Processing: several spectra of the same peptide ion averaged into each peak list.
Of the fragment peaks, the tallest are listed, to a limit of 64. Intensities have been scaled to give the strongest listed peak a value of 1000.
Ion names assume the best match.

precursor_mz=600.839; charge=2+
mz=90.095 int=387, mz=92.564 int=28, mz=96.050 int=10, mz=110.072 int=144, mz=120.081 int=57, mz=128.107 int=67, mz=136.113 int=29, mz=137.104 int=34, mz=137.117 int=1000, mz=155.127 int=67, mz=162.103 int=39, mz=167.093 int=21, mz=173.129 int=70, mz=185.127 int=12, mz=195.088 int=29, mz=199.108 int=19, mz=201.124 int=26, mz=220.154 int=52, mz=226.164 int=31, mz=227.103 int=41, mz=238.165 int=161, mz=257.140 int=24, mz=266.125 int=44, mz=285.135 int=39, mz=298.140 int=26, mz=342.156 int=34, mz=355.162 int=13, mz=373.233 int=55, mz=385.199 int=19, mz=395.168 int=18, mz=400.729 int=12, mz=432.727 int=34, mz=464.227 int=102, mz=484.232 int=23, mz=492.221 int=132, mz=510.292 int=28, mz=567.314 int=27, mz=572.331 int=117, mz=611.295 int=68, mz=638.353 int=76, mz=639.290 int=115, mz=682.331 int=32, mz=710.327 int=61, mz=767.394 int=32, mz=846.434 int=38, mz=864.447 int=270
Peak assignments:
immonium H 110.072
immonium F 120.081
y1-H2O 137.117
y1 155.127
a2 173.129
b2 201.124
y2 226.164
AGH internal 266.125
PEA internal 298.140
GHF internal 342.156
PEAG internal 355.162
y3 373.233
EAGH internal 395.168
y8++ 432.727
PEAGH internal 492.221
y4 510.292
y5 567.314
y6 638.353
PEAGHF internal 639.290
y7 767.394
y8-H2O 846.434
y8 864.447
Putative peptide: VTK[Label:13C(6)15N(2)]PEAGHFAK[Label:13C(6)15N(2)]
Estimated confidence: 99%
Modifications: a heavy SILAC label on K3 and a heavy SILAC label on K11
Chemical formula: C42[13C]12H85N11[15N]4O15
Calculated mass: 1199.6634 Da
Bonds covered: 9 of 10
From protein: Large ribosomal subunit protein uL3 (rplC, P60438)
Protein positions: 60-70
Protein's organism: Escherichia coli
Order not shown by the fragments: V1-T2

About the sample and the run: The sample is from Escherichia coli. Fragmentation mode: HCD.